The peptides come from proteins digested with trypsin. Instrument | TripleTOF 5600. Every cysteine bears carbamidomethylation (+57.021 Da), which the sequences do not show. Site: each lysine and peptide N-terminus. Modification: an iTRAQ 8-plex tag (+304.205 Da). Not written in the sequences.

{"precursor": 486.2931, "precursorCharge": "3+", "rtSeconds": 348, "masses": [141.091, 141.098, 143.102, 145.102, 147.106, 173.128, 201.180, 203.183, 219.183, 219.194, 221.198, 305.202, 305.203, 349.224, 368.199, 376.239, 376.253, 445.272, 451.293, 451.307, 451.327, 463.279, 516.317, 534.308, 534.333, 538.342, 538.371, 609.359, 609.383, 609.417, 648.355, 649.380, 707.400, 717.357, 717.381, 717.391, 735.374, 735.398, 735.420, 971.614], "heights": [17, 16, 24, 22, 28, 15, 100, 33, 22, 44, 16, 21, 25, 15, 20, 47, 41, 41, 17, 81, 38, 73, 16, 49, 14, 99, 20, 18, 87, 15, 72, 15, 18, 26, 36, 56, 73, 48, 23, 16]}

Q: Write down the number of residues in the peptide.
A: Its length is 9 residues.

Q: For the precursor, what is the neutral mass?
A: The calculation (m/z − 1.00728) × 3 returns 1455.857 Da.

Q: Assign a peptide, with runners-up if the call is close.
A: ASANSLASK
Assignment confidence: 0.99

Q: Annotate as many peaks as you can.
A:
| m/z | ion |
|---|---|
| 305.202 | y3^2+ |
| 376.253 | b1 |
| 445.272 | b2-H2O |
| 451.327 | y1 |
| 463.279 | b2 |
| 516.317 | b3-H2O |
| 538.342 | y2 |
| 609.383 | y3 |
| 648.355 | b4 |
| 707.400 | a5 |
| 717.381 | b5-H2O |
| 735.398 | b5 |

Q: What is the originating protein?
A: HP domain-containing protein (Ahy_A04g020442, A0A445DHP5), residues 447 to 455.

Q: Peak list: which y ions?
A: y1, y2 and y3.

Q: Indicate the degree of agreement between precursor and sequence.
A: The calculated m/z equals 486.2908; accordingly, the error equals +4.7 ppm.